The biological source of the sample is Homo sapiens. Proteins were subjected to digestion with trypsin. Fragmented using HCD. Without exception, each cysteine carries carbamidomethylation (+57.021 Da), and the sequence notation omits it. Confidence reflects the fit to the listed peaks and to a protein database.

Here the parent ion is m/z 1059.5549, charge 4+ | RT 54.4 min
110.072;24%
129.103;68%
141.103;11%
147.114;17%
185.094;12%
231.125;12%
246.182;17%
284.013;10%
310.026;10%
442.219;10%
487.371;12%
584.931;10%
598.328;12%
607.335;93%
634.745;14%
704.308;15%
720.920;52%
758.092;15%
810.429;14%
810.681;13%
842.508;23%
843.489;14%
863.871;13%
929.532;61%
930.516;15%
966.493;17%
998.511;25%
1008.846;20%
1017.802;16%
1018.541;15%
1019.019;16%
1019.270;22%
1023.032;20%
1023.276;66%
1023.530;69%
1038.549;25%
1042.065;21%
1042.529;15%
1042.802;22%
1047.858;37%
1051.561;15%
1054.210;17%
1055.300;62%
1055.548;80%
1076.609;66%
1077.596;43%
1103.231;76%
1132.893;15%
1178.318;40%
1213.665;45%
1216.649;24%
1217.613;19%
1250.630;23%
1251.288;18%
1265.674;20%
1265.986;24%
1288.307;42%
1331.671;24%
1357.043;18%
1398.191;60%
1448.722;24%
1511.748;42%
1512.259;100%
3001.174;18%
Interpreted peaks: 147.114 y1+; 246.182 y2+; 487.371 y4+; 842.508 y7+; 929.532 y8+; 1076.609 y9+; 1213.665 y10+; 607.335 y10++; 720.920 y12++; 758.092 y19+++; 442.219 b4+; 704.308 b6+; 1398.191 b24++; 1511.748 b26++; 129.103 y1-H2O+; 598.328 y10-H2O++; 1331.671 b23-H2O++; 141.103 a2+; 1055.300 precursor-NH3++++; 110.072 immonium H; 1055.548 precursor-NH3++++ isotope; 1512.259 b26++ isotope
Top hit: APSWFDTGLSEMRLEKDRFSVNLDVKHFSPEELKVK (90%)
PTMs: none
Chemical formula: C191H296N50O57S
Precursor error: +9.1 ppm
Source protein: Alpha-crystallin B chain (CRYAB, P02511)
Position in protein: 57-92
Organism: Homo sapiens
Residues the ladder does not order: A1-W4, F5-D6, T7-D17, R18-D24, V25-K26, P30-E32, L33-K34